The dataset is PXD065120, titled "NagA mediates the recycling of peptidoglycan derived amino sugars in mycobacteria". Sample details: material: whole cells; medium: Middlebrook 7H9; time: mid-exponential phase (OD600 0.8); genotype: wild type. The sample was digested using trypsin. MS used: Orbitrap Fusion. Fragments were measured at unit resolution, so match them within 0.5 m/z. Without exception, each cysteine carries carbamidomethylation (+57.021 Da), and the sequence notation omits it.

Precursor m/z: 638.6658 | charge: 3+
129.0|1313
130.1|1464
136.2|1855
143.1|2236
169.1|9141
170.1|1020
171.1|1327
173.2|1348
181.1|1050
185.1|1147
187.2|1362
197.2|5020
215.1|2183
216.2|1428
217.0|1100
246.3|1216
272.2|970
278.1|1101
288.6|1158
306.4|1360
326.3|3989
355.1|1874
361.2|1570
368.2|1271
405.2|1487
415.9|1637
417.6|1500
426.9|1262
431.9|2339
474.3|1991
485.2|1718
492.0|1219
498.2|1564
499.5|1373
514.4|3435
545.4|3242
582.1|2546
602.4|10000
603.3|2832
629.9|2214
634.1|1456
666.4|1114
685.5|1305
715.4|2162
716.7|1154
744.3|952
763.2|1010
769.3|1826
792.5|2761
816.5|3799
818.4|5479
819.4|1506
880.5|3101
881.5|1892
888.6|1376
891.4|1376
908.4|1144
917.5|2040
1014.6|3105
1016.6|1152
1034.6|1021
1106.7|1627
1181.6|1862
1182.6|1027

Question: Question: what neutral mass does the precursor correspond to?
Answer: 1912.976 Da, from (m/z − 1.00728) × 3.

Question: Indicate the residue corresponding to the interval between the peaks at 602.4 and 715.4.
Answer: The spacing comes out at 113.0. That corresponds to leucine or isoleucine (L/I), residue mass 113.1.

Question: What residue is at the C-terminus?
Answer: Arginine [R].

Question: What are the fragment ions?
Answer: 361.2 (y3), 181.1 (y3(2+)), 474.3 (y4), 545.4 (y5), 602.4 (y6), 715.4 (y7), 816.5 (y8), 1034.6 (y10), 306.4 (b7(2+)), 405.2 (b9(2+)), 880.5 (b10), 685.5 (b15(2+)), 272.2 (y2-H2O), 1016.6 (y10-H2O), 197.2 (b2-NH3), 431.9 (b10-H2O(2+)), 1181.6 (b13-H2O), 514.4 (b11(2+) or b6), 603.3 (y6 isotope), 881.5 (b10 isotope), 1182.6 (b13-H2O isotope)

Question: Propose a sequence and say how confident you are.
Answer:
1) GREGGGPPTAFATIGALADR - confident

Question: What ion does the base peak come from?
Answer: m/z 602.4 = y6; the last 6 residues (GALADR), charge 1+.

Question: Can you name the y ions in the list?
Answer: y3, y4, y5, y6, y7, y8 and y10.

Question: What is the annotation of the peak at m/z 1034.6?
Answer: Assignment for m/z 1034.6: y10, i.e. the last 10 residues (FATIGALADR), charge 1+.